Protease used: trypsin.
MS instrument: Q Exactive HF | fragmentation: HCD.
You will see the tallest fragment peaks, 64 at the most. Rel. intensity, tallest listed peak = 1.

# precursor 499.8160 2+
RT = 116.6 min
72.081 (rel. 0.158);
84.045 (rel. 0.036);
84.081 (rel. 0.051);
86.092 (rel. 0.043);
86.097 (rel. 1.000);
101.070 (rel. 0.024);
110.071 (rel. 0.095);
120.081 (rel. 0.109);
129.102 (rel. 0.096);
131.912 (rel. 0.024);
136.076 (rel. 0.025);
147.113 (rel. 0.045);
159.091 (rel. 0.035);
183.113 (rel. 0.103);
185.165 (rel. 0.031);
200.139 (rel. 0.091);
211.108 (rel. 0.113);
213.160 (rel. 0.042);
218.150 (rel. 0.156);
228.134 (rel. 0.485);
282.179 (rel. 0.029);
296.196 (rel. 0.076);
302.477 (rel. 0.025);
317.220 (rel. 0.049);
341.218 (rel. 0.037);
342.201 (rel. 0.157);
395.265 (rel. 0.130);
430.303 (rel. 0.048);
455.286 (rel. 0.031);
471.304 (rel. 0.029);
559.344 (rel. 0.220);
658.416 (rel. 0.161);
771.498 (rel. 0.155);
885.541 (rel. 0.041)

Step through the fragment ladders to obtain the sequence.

Given a precursor m/z of 499.8160 and a charge of 2+, the neutral mass equals 997.617 Da.

y series, reading in from the C-terminus, initial value water plus a proton (19.018):
y1 147.113: +128.095 = K
y2 218.150: +71.037 = A
y3 317.220: +99.070 = V
y4 430.303: +113.083 = L/I
y5 559.344: +129.041 = E
y6 658.416: +99.072 = V
y7 771.498: +113.082 = L/I
y8 885.541: +114.043 = N
Interval from the last y ion to the full peptide (MH+): 113.08 = L/I

b ladder as read from the N-terminus, with a proton (1.007) as the base:
b2 228.134: +227.127 = a gap that fits A + R, or L/I + N, or Q + V (order open)
b3 341.218: +113.084 = L/I

The matching peptide is LNLVELVAK; 997.617 Da is its calculated mass. Note that the steps do not separate L from I.

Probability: 99%
Assignments: immonium V at 72.081; immonium E-H2O at 84.045; immonium K-NH3 at 84.081; immonium L/I at 86.097; y1-H2O at 129.102; y1 at 147.113; internal LV-CO at 185.165; a2 at 200.139; b2-NH3 at 211.108; internal LV at 213.160; y2 at 218.150; b2 at 228.134; y3 at 317.220; b3 at 341.218; internal LVE at 342.201; y4 at 430.303; internal LVEL at 455.286; y5 at 559.344; y6 at 658.416; y7 at 771.498; y8 at 885.541